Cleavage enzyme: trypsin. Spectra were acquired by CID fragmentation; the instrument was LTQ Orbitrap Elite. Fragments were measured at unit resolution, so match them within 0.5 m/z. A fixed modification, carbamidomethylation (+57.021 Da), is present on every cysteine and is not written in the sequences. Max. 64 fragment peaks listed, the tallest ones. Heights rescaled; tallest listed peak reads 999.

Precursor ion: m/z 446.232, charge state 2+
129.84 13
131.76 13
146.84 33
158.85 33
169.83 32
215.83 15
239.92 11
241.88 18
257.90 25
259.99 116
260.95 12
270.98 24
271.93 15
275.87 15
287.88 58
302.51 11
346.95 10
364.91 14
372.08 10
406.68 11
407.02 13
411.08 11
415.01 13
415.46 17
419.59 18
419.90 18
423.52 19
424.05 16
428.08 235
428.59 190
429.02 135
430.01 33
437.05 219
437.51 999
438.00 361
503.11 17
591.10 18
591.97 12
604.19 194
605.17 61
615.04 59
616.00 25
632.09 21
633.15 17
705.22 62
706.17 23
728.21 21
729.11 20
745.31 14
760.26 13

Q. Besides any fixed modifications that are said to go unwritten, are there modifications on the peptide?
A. No reportable modification.

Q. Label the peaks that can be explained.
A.
  146.84 y1
  604.19 y5
  705.22 y6
  287.88 b2
  632.09 b5
  270.98 b2-17
  615.04 b5-17
  728.21 b6-17
  259.99 y2 or a2
  437.51 parent-18^2
  438.00 parent-17^2
  605.17 y5 iso1
  616.00 b5-17 iso1
  706.17 y6 iso1

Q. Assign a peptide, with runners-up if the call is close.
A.
- WTTNELK, probability 0.98

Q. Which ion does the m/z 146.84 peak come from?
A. The ion y1 accounts for m/z 146.84: the last residue (K), charge 1+.

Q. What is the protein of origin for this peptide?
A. Alpha-glucoside ABC transporter substrate-binding protein (A4U53_28900, A0A179BGK8, Rhizobium leguminosarum), residues 244 to 250; number of other genes with the same peptide: 16.

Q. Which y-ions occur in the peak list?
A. y1, y5 and y6.

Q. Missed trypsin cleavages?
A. Zero missed sites.